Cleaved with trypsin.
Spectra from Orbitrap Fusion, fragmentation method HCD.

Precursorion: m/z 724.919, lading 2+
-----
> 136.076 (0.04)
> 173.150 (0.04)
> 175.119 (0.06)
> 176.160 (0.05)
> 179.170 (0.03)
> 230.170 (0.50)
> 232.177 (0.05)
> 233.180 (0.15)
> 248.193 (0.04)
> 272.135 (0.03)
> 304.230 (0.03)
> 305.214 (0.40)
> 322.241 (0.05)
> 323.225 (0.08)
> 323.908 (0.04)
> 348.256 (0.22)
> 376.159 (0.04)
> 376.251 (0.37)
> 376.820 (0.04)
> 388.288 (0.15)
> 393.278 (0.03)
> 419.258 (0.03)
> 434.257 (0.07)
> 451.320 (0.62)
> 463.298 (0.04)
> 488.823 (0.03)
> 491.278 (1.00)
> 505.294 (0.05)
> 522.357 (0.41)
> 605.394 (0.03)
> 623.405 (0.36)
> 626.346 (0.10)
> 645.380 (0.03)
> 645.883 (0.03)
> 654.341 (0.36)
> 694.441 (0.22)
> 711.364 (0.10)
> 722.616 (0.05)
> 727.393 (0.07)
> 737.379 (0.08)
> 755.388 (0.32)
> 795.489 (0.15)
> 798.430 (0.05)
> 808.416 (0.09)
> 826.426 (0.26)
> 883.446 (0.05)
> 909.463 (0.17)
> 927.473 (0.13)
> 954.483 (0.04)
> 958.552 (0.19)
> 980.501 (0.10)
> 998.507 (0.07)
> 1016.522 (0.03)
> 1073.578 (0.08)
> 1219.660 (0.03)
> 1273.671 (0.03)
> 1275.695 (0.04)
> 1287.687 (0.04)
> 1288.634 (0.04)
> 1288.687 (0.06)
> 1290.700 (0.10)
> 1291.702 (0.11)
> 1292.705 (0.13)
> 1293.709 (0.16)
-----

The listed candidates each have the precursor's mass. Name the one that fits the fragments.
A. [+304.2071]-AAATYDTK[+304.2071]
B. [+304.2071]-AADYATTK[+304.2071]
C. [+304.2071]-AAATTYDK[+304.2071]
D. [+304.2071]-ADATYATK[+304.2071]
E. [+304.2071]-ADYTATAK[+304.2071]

Answer: E
Matching the b and y ions to the spectrum gives 4 for A, 4 for B, 4 for C, 8 for D and 14 for E.

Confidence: 90%
Marked peaks:
* 491.28 = b2
* 451.32 = y1
* 522.36 = y2
* 305.21 = intact tag
* 376.25 = b1
* 654.34 = b3
* 623.41 = y3
* 755.39 = b4
* 826.43 = b5
* 348.26 = a1
* 694.44 = y4
* 958.55 = y6
* 909.46 = b6-H2O
* 795.49 = y5
* 927.47 = b6
* 980.50 = b7-H2O
* 626.35 = a3
* 808.42 = b5-H2O
* 737.38 = b4-H2O
* 1073.58 = y7
* 998.51 = b7
* 727.39 = a4
* 798.43 = a5
* 136.08 = immonium Y
* 605.39 = y3-H2O